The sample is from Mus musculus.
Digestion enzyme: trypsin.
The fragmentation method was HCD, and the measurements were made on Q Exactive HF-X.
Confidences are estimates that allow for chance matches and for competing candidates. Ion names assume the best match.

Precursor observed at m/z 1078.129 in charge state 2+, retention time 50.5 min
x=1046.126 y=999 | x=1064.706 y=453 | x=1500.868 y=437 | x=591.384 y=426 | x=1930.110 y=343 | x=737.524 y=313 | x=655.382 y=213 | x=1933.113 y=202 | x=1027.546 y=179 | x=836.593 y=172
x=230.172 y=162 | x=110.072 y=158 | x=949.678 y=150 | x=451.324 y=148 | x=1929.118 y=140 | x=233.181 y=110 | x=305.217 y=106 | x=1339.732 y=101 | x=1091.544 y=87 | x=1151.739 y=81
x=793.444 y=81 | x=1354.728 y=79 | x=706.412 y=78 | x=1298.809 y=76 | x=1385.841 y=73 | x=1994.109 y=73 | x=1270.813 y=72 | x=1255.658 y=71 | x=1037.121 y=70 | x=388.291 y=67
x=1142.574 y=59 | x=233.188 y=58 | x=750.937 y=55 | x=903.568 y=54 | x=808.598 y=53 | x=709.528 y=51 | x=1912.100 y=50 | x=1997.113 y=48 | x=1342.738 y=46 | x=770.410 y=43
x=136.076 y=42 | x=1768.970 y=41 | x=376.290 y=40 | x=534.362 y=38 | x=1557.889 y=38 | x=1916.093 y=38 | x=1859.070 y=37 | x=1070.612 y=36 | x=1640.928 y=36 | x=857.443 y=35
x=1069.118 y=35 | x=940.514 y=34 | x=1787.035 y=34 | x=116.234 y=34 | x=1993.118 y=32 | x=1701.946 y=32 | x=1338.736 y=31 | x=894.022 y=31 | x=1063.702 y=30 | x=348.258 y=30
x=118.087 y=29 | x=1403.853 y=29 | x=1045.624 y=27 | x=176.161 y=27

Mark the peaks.
mz,ion
305.22,intact tag
451.32,y1
534.36,y2-CH4SO
591.38,y3-CH4SO
655.38,y3
706.41,y4-CH4SO
709.53,a1
737.52,b1
750.94,b8(2+)
770.41,y4
793.44,y5-CH4SO
808.60,a2
836.59,b2
857.44,y5
940.51,y6-CH4SO
949.68,b3
1027.55,y7-CH4SO
1046.13,precursor-CH4SO(2+)
1064.71,b4
1069.12,precursor-H2O(2+)
1091.54,y7
1142.57,y8-CH4SO
1151.74,b5
1255.66,y9-CH4SO
1270.81,a6
1298.81,b6
1354.73,y10-CH4SO
1385.84,b7
1500.87,b8
1557.89,b9
1640.93,b10-CH4SO

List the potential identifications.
{"[TMTpro]-K[TMTpro]VLDSFSN[Deamidated]GM[Oxidation]K[TMTpro]": 0.99}

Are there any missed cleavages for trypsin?
1 missed, following K1.

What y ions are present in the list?
y1, y3, y4, y5 and y7.

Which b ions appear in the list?
b1, b2, b3, b4, b5, b6, b7, b8 and b9.

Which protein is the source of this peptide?
Hemoglobin subunit beta (HBB, P02070, Bos taurus), residues 65 to 75.